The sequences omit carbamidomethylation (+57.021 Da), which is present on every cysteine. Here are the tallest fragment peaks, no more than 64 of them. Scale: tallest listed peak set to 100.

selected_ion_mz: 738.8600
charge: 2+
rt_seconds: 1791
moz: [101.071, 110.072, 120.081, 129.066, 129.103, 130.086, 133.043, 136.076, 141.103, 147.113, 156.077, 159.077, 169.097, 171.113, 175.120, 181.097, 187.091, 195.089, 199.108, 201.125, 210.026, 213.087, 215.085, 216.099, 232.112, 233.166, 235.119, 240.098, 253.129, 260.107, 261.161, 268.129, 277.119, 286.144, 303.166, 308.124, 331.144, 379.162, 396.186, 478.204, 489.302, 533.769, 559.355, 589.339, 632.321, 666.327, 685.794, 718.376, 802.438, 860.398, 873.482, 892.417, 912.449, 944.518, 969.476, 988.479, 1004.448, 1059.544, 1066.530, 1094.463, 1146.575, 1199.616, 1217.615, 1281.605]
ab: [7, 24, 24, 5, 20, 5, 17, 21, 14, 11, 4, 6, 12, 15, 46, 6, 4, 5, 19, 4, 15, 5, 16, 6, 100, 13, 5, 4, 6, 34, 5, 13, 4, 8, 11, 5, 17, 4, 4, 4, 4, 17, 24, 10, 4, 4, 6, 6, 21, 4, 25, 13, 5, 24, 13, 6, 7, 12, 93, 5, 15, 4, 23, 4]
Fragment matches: int. AG-CO 101.07; int. AG 129.07; a1 133.04; int. AS 159.08; int. VA 171.11; y1 175.12; int. SL 201.13; a2 232.11; b2 260.11; b3 331.14; y5 559.36; y8 802.44; y9 873.48; y10 944.52; y11 1059.54; y12 1146.58; y13-H2O 1199.62; y13 1217.62
Plausible peptides:
* CVASN(+0.98)AAGADSLAIR, near certain, 99%
Modifications: deamidation on N5
Molecular formula: C59H101N19O23S
Monoisotopic mass: 1475.7038 Da
Precursor error: +1.1 ppm
Bond coverage: 8 of 14
Species: Homo sapiens
Neutral mass: 1475.705 Da
Stretches of unproven order: C1-V2, G8-D10, S11-I14

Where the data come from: The sample was obtained from Homo sapiens. Sample details: material: ejaculated spermatozoa. The proteins underwent trypsin digestion. Fragmentation was carried out by HCD.